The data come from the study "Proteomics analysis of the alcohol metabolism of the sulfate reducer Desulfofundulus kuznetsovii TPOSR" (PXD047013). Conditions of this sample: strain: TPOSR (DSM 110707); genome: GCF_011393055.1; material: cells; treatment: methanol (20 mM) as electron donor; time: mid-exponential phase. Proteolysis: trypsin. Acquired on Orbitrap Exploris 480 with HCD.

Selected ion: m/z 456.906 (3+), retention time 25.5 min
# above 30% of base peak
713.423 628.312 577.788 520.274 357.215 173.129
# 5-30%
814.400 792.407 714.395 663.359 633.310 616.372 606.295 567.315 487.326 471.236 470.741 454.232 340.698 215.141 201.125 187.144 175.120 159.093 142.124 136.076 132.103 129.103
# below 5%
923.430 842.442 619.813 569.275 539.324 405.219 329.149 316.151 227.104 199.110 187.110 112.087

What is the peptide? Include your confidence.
{"ITDVMEYVSRR": "very strong, 99%"}

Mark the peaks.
{"628.31": "y10^2", "577.79": "y9^2", "520.27": "y8^2", "187.14": "a2", "470.74": "y7^2", "175.12": "y1", "215.14": "b2", "663.36": "y5-NH3", "340.70": "y5^2", "136.08": "imm(Y)", "792.41": "y6-NH3", "187.11": "internal-VS", "569.28": "y9-NH3^2", "405.22": "y6^2", "112.09": "imm(R-NH3)", "316.15": "internal-TDV"}

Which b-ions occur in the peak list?
b2.